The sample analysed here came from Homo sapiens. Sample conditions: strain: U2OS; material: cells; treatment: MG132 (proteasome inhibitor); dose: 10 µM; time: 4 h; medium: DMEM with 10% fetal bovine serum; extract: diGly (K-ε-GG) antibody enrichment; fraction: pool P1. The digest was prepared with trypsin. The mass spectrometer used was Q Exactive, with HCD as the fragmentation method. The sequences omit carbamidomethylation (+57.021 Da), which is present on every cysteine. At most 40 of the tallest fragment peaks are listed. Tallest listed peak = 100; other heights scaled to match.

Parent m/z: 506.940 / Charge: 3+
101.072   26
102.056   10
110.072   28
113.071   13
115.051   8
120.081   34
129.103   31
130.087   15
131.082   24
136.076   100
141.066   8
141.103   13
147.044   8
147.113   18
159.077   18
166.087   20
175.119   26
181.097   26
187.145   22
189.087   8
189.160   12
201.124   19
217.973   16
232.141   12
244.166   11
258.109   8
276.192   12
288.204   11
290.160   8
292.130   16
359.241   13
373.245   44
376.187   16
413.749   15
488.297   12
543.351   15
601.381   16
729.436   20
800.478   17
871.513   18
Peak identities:
| m/z | ion |
|---|---|
| 175.119 | y1 |
| 288.204 | y2 |
| 359.241 | y3 |
| 601.381 | y4 |
| 729.436 | y5 |
| 800.478 | y6 |
| 871.513 | y7 |
| 292.130 | b2 |
| 101.072 | imm. Q |
| 102.056 | imm. E |
| 136.076 | imm. Y |
Possible sequences: {"YQEVQAAQK(gg)ALR": "confident"}
Modifications: a diglycine remnant of ubiquitin on K9
Monoisotopic mass: 1517.7950 Da
Explained intensity: 35%
Bond coverage: 8 of 11
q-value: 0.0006
Organism: Homo sapiens
Observed mass: 1517.798 Da
Order not fixed by the main ion series: Y1-Q2, E3-Q5